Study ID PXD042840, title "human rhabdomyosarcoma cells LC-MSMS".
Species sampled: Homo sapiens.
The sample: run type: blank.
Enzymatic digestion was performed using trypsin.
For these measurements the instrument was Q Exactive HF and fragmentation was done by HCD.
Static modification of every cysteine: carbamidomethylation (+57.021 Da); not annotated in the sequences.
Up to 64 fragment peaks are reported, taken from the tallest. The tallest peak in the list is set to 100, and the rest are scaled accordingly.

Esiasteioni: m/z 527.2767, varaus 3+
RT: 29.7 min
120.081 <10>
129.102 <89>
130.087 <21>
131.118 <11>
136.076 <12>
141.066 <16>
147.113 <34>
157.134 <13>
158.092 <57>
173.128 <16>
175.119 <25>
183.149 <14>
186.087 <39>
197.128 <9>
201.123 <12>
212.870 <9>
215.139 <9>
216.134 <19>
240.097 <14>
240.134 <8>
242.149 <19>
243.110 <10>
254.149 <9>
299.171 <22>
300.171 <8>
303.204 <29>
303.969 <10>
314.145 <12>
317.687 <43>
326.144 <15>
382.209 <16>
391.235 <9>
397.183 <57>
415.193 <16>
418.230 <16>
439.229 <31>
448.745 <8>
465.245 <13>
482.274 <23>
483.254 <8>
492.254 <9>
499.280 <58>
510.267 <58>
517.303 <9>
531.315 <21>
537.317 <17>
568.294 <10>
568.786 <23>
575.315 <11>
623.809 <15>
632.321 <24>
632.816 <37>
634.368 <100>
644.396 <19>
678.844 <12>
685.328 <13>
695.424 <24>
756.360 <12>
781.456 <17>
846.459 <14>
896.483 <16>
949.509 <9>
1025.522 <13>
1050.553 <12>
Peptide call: NALQQEN(+0.98)HIIDGVK
Conf.: 99%
PTMs: deamidation on N7
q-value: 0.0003
From protein: SRA stem-loop-interacting RNA-binding protein, mitochondrial (SLIRP, Q9GZT3)
Precursor neutral mass: 1578.808 Da
Stretches of unproven order: N1-A2, G12-V13
Fragment ions:
m/z 147.113: y1
m/z 303.204: y3
m/z 418.230: y4
m/z 531.315: y5
m/z 644.396: y6
m/z 781.456: y7
m/z 391.235: y7^2
m/z 896.483: y8
m/z 448.745: y8^2
m/z 1025.522: y9
m/z 186.087: b2
m/z 299.171: b3
m/z 129.102: y1-18
m/z 130.087: y1-17
m/z 568.294: y10-18^2
m/z 568.786: y10-17^2
m/z 632.321: y11-18^2
m/z 632.816: y11-17^2
m/z 158.092: a2